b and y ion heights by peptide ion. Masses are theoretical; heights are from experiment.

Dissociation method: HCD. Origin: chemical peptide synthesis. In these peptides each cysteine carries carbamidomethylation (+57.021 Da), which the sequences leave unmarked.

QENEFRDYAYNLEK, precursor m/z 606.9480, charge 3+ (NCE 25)
659.825, 1000 (y10^2)
781.368, 784 (y12^2)
147.113, 680 (y1)
666.346, 582 (y5)
737.383, 475 (y6)
724.346, 385 (y11^2)
586.291, 304 (y9^2)
503.282, 254 (y4)
845.889, 219 (y13^2)
276.155, 181 (y2)
389.239, 162 (y3)
258.108, 114 (b2)
577.249, 107 (b9^2)
333.676, 84 (y5^2)
836.866, 81 (b13^2)
900.446, 80 (y7)

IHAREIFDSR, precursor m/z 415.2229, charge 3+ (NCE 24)
497.259, 1000 (y8^2)
565.789, 952 (y9^2)
262.151, 558 (y2)
251.150, 219 (b2)
434.245, 192 (b7^2)
491.759, 168 (b8^2)
524.246, 82 (y4)
360.711, 63 (b6^2)
304.169, 55 (b5^2)
377.178, 52 (y3)
461.741, 40 (y7^2)
867.484, 27 (b7)
720.415, 26 (b6)
175.119, 24 (y1)
607.331, 17 (b5)
637.330, 17 (y5)
766.373, 14 (y6)
262.627, 6 (y4^2)
322.187, 5 (b3)

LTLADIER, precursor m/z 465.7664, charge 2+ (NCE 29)
716.394, 1000 (y6)
603.310, 638 (y5)
817.441, 369 (y7)
215.139, 305 (b2)
532.273, 286 (y4)
417.246, 162 (y3)
175.119, 65 (y1)
358.701, 42 (y6^2)
304.162, 23 (y2)
328.223, 14 (b3)
409.224, 12 (y7^2)
514.287, 7 (b5)
399.260, 3 (b4)

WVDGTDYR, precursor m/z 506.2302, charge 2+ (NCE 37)
338.182, 1000 (y2)
726.305, 356 (y6)
611.278, 327 (y5)
825.374, 150 (y7)
175.119, 121 (y1)
453.209, 36 (y3)
286.155, 21 (b2)
554.257, 11 (y4)